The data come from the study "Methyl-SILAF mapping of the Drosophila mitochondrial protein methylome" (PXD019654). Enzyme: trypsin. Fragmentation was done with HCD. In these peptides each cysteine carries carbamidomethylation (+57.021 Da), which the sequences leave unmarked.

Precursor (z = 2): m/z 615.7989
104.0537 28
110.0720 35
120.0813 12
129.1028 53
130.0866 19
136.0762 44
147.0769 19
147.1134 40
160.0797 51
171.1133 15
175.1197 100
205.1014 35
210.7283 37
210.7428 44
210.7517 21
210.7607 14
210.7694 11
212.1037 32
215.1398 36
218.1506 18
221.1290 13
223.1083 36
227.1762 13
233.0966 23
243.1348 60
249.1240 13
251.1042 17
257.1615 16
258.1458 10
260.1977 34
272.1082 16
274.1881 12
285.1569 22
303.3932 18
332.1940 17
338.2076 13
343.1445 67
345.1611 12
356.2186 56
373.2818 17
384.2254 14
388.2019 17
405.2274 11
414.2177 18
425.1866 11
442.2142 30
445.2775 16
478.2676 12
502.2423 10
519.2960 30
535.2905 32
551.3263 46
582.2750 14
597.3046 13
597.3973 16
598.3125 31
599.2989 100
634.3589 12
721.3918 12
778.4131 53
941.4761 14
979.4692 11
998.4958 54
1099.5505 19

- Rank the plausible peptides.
  MTGYGSVGPYAK
Match confidence: very high
Other candidates: none

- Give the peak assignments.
  - 998.4958: y10
- 129.1028: y1-H2O
- 778.4131: y8
- 136.0762: imm Y
- 147.1134: y1
- 205.1014: a2
- 535.2905: y5
- 104.0537: imm M
- 233.0966: b2
- 130.0866: y1-NH3
- 1099.5505: y11
- 218.1506: y2
- 272.1082: b3-H2O
- 941.4761: y9
- 478.2676: y4
- 634.3589: y6
- 721.3918: y7

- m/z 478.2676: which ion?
  m/z 478.2676 corresponds to y4, i.e. the last 4 residues (PYAK), charge 1+.